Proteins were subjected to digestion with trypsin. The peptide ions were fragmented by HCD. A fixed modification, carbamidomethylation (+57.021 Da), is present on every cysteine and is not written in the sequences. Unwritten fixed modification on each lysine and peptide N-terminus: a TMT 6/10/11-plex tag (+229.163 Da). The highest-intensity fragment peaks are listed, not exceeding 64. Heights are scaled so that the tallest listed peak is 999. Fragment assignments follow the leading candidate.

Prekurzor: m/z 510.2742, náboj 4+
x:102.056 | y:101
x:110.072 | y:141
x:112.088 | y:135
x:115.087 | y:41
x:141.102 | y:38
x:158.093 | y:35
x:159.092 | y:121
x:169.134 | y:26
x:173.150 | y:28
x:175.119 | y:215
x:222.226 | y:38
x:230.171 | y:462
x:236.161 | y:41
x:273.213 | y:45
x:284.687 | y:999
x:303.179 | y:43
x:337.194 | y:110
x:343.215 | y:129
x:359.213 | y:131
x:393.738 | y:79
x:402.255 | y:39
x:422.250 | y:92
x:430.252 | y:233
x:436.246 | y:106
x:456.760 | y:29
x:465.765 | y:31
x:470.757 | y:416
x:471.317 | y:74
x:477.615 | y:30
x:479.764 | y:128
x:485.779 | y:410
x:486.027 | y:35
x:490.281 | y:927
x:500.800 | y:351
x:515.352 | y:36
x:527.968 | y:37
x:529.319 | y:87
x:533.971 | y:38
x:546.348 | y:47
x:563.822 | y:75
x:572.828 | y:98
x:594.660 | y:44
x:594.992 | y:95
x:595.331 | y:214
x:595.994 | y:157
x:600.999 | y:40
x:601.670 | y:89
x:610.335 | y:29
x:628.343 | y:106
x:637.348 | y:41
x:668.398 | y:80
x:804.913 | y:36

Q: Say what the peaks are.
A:
102.056	immonium E
112.088	immonium R-NH3
158.093	y1-NH3+
159.092	immonium W
175.119	y1+
230.171	whole tag
343.215	b4++
359.213	b1+
402.255	a2+
430.252	b2+
436.246	b6++
470.757	b7-H3PO4++
485.779	precursor-H3PO4++++
486.027	precursor-H3PO4++++ M+1
500.800	y6++
515.352	y2-NH3+
529.319	b3+
563.822	y8-H3PO4++
628.343	y9-H3PO4++
668.398	b4-NH3+
804.913	y11++

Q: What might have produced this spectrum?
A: EAVREGS(+79.97)PANWKR
Posterior probability: 99%

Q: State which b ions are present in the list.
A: b1, b2, b3, b4 and b6.